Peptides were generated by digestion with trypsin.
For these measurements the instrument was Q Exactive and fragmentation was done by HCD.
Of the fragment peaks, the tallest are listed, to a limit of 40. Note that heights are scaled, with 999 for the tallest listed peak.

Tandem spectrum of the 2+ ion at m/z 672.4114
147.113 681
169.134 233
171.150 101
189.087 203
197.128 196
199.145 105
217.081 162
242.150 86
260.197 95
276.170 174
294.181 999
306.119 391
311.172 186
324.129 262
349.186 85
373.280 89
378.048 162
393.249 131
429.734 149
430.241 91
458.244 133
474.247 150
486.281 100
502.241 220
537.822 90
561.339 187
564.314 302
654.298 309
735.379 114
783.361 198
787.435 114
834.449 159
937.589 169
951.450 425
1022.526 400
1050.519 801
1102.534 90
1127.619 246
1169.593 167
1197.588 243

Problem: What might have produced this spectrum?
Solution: {"VVAHGVSHAILLK": "very high, 99%"}

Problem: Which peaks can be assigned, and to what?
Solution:
* 147.113 = y1
* 171.150 = a2
* 199.145 = b2
* 260.197 = y2
* 373.280 = y3
* 429.734 = b9 2+
* 486.281 = b10 2+
* 537.822 = y10 2+
* 787.435 = b8
* 937.589 = y9

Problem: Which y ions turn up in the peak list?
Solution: y1, y2, y3, y9 and y10.